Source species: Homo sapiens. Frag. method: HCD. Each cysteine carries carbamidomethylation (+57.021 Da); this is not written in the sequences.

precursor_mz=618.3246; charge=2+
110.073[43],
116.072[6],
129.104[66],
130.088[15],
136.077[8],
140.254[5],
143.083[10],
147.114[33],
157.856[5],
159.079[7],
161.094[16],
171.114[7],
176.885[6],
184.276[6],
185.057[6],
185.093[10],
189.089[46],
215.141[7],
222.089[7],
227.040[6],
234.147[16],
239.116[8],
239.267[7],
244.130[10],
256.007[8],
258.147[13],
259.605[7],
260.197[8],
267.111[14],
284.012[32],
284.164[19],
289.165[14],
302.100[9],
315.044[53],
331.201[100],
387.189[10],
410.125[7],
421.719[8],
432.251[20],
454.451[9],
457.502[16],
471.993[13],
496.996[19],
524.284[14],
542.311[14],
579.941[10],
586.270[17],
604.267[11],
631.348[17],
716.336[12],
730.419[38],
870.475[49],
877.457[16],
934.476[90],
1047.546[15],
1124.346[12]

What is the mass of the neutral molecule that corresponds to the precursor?
M = (m/z − 1.00728) × 2 = 1234.635 Da.

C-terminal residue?
Lysine, i.e. K.

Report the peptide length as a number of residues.
Number of residues: 12.

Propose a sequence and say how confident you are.
TSLGM[Oxidation]VQATPSK
Probability correct: 99%
Alternative assignments: n/a

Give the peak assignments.
129.104 (y1-18), 130.088 (y1-17), 147.114 (y1), 161.094 (a2), 171.114 (int LG), 185.093 (int PS), 189.089 (b2), 234.147 (y2), 258.147 (int SLG), 284.164 (b3-18), 331.201 (y3), 432.251 (y4), 524.284 (y10(2+)), 631.348 (y6), 716.336 (b7-17), 730.419 (y7), 870.475 (y9-64), 877.457 (y8), 934.476 (y9)

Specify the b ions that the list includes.
b2.

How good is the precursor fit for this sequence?
The calculated value is m/z 618.3186, and the resulting error is +9.6 ppm.

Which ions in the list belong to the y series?
y1, y2, y3, y4, y6, y7, y8, y9 and y10.